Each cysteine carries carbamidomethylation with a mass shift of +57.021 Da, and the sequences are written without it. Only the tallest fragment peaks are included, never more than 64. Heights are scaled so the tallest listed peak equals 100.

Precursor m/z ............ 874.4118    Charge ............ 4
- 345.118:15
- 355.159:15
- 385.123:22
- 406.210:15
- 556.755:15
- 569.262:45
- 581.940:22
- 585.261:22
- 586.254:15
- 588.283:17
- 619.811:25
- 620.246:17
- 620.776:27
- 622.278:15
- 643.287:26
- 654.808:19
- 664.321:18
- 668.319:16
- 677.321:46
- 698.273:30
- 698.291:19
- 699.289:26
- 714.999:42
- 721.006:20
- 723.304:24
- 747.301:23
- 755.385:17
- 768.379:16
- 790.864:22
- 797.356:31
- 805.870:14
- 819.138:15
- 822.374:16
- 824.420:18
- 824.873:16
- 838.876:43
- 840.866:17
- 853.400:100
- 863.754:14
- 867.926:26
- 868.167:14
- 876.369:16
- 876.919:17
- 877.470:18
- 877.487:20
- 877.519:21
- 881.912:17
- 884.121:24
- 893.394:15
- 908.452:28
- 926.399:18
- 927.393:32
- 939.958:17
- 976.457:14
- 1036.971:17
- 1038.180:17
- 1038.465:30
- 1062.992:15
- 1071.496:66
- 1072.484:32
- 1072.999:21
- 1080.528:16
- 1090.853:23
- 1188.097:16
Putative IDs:
1. SHCIAEVEKDAIPEN(-17.03)LPPLTADFAEDKDVCK [0.40]
Neutral mass: 3493.618 Da
Peaks accounted for: 853.400 [y15(2+)]; 1071.496 [y19(2+)]; 677.321 [b12(2+)]; 569.262 [y15(3+)]; 838.876 [b15(2+)]; 797.356 [b7]; 620.776 [b11(2+)]; 1090.853 [y29(3+)]; 585.261 [b10(2+)]; 385.123 [b3]; 698.291 [b6]; 926.399 [b8]; 668.319 [b12-H2O(2+)]; 876.369 [y7-NH3]; 406.210 [y3]; 1062.992 [y19-NH3(2+)]; 893.394 [y7]

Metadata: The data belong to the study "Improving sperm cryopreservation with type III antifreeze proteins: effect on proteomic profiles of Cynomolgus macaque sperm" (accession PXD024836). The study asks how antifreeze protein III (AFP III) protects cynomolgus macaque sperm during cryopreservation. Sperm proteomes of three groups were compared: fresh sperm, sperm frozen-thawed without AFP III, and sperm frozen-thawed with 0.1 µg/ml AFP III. Conditions of this sample: organism: Macaca fascicularis; material: sperm. The digestion used trypsin. Data acquired on timsTOF Pro.